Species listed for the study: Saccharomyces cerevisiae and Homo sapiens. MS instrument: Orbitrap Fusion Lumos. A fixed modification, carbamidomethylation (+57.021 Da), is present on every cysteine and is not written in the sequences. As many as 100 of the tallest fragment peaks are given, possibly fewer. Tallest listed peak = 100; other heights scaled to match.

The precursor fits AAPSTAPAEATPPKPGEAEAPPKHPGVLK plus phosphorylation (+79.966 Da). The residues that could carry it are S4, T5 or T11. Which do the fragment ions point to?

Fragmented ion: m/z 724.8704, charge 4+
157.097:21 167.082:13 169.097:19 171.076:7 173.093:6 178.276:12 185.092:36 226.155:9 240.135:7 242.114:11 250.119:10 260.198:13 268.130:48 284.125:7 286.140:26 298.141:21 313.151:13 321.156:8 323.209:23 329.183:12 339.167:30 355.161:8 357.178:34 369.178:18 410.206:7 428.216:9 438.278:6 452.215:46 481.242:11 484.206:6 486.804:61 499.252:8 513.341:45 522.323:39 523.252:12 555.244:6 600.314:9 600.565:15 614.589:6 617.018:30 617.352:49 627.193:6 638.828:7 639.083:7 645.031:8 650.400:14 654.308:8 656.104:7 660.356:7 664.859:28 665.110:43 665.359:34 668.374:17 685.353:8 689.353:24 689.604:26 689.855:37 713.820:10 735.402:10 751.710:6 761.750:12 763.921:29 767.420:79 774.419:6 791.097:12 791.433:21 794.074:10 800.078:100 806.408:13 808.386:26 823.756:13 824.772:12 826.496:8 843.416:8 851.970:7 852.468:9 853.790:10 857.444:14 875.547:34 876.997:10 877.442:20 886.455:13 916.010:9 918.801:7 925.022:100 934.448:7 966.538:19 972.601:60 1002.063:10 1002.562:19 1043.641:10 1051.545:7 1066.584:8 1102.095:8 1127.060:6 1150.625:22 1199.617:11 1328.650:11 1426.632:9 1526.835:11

The ions y23(3+) at 800.078, y24(3+) at 823.756 and y23(2+) at 1199.617 fit T11 and not T5. Placement on T11 fits y23(3+) at 800.078, y24(3+) at 823.756 and y25(3+) at 857.444; placement on S4 does not. The modification resides on T11; written in full, AAPSTAPAEAT(ph)PPKPGEAEAPPKHPGVLK.

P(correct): 99%
Labelled peaks: 240.135 -> b3, 260.198 -> y2, 268.130 -> internal PST-H2O, 284.125 -> internal PGE, 286.140 -> internal PST, 298.141 -> internal PAE, 323.209 -> internal PPK, 355.161 -> internal PGEA, 357.178 -> internal APST, 369.178 -> internal APAE, 410.206 -> b5-H2O, 428.216 -> b5, 438.278 -> y8(2+), 481.242 -> b6-H2O, 484.206 -> internal PGEAE, 486.804 -> y9(2+), 499.252 -> b6, 513.341 -> y5, 522.323 -> y10(2+), 555.244 -> internal PGEAEA, 617.018 -> y18(3+), 617.352 -> y18(3+) iso1, 650.400 -> y6, 689.353 -> y27(4+), 689.604 -> y27(4+) iso1, 689.855 -> y27(4+) iso2, 763.921 -> y15(2+), 800.078 -> y23(3+), 823.756 -> y24(3+), 857.444 -> y25(3+), 875.547 -> y8, 886.455 -> y26(3+), 916.010 -> y18-H2O(2+), 918.801 -> y27(3+), 925.022 -> y18(2+), 966.538 -> y19-H3PO4(2+), 972.601 -> y9, 1002.063 -> y20-H3PO4(2+), 1002.562 -> y20-H3PO4(2+) iso1, 1043.641 -> y10, 1066.584 -> y21-H3PO4(2+), 1102.095 -> y22-H3PO4(2+), 1150.625 -> y23-H3PO4(2+), 1199.617 -> y23(2+), 1526.835 -> y15